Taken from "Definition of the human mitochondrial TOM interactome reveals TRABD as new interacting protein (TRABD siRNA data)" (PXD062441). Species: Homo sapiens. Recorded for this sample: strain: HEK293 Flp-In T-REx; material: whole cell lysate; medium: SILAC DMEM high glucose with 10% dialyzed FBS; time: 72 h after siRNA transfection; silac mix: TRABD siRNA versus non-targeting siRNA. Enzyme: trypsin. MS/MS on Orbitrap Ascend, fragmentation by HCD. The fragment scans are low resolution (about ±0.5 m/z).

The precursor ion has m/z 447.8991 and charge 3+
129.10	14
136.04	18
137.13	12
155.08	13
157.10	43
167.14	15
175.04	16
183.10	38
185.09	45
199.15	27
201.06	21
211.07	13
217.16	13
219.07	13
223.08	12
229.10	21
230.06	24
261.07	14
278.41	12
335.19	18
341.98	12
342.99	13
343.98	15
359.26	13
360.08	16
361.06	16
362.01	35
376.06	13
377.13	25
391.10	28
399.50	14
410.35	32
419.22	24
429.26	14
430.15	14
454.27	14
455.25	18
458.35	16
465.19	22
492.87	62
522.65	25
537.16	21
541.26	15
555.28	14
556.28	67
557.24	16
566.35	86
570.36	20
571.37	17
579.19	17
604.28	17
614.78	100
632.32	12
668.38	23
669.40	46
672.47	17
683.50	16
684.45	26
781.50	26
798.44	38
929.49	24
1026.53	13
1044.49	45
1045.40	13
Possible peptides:
1. LALDMEIHAYR(+10.01) 0.99
Modifications: a heavy SILAC label on R11; Molecular formula: C53[13C]6H94N12[15N]4O17S; Error: -2.3 ppm; Intensity explained: 41%; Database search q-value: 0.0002; From protein: Prelamin-A/C (LMNA, P02545); Position in protein: 367-377; Taxon: Homo sapiens; Observed mass: 1340.675 Da; Order not fixed by the main ion series: A2-L3, A9-R11
Peak identities:
* 614.78 = y10++
* 556.28 = y4
* 669.40 = y5
* 1044.49 = y8
* 185.09 = y1 or b2
* 157.10 = a2
* 798.44 = y6
* 410.35 = y10+++
* 522.65 = y8++
* 419.22 = y3
* 929.49 = y7
* 465.19 = y7++
* 570.36 = b10-H2O++ or y9-H2O++
* 136.04 = immonium Y
* 335.19 = y5++
* 579.19 = y9++ or b10++
* 557.24 = y4 isotope
* 167.14 = b2-H2O or y1-H2O
* 1045.40 = y8 isotope